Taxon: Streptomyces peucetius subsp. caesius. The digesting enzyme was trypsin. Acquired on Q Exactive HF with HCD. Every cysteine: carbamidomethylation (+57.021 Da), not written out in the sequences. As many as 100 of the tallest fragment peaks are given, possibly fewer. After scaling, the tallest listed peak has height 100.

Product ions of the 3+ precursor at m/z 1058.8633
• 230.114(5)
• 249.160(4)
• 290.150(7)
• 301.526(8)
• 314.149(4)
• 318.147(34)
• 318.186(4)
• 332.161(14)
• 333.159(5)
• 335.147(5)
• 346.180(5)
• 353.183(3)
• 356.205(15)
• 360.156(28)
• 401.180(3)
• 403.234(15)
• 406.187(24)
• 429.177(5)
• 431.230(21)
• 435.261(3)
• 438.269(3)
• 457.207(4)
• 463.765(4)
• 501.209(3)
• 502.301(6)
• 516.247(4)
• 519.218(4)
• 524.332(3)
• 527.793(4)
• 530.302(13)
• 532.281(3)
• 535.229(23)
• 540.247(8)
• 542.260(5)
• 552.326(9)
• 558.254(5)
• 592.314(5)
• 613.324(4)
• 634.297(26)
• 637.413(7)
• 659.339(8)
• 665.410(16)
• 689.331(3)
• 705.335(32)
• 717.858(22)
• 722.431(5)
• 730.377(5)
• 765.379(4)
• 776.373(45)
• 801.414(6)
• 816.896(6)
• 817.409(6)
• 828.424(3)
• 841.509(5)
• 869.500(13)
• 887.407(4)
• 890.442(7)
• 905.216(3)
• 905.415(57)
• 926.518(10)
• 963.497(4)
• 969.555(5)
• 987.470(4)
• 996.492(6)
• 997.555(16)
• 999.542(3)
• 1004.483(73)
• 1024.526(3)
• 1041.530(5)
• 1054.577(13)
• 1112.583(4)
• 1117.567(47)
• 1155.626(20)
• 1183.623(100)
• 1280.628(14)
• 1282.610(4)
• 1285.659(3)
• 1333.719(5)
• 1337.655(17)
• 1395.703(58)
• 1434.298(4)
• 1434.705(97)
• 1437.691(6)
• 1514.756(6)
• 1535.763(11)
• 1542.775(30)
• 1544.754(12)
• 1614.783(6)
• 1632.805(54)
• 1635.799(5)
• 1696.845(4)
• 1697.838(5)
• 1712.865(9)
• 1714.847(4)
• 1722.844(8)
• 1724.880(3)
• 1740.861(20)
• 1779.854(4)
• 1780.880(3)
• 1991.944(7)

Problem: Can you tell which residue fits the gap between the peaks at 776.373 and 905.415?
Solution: That is a gap of 129.042, so it matches glutamate (E) (residue mass 129.043).

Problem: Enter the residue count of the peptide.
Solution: Residues: 31.

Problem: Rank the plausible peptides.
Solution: AAGRPVIGFGAGEPDFPTPGYIVEAAVEACR (very strong)

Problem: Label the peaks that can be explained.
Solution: 318.147: int. PGY | 335.147: y2 | 353.183: int. PTPG | 356.205: b4 | 360.156: int. PDF | 406.187: y3 | 431.230: int. PGYI | 457.207: int. PDFP | 463.765: b10^2+ | 516.247: int. PTPGY | 524.332: a6 | 527.793: b12^2+ | 535.229: y4 | 552.326: b6 | 558.254: int. PDFPT | 592.314: b13^2+ | 634.297: y5 | 637.413: a7 | 659.339: int. PGYIVE | 665.410: b7 | 705.335: y6 | 717.858: y13^2+ | 722.431: b8 | 776.373: y7 | 841.509: a9 | 869.500: b9 | 887.407: y8-18 | 890.442: y16^2+ | 905.415: y8 | 926.518: b10 | 997.555: b11 | 1004.483: y9 | 1054.577: b12 | 1117.567: y10 | 1155.626: a13 | 1183.623: b13 | 1280.628: y11 | 1337.655: y12 | 1395.703: b15 | 1434.705: y13 | 1535.763: y14 | 1542.775: b16 | 1614.783: y15-18 | 1632.805: y15 | 1712.865: a18 | 1722.844: b18-18 | 1740.861: b18 | 1991.944: y18

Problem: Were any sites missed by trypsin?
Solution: It has none.

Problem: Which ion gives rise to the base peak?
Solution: It is b13 at m/z 1183.623: the first 13 residues (AAGRPVIGFGAGE), charge 1+.

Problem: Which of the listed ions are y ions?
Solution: y2, y3, y4, y5, y6, y7, y8, y9, y10, y11, y12, y13, y14, y15, y16 and y18.